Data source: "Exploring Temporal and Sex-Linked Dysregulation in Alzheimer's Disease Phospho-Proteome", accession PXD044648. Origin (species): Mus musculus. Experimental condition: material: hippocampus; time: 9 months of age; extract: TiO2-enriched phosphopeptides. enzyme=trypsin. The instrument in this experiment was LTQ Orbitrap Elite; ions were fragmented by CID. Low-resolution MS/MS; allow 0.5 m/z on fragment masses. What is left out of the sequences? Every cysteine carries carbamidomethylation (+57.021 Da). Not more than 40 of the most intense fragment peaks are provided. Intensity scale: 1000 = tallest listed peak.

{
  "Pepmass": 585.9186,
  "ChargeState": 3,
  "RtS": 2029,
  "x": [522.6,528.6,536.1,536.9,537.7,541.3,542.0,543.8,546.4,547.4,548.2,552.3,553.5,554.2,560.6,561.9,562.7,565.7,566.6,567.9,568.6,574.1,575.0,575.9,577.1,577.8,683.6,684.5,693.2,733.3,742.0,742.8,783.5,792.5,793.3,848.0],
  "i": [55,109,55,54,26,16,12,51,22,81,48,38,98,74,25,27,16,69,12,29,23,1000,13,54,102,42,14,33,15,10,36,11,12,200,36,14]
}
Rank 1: ATTDNS[Phospho]PSSKAEDGPAK
Probability correct: 80%
Fragment assignments: 792.5 y15 2+ | 528.6 y15 3+ | 553.5 p-H3PO4 3+ | 543.8 y11 2+ | 742.0 y14 2+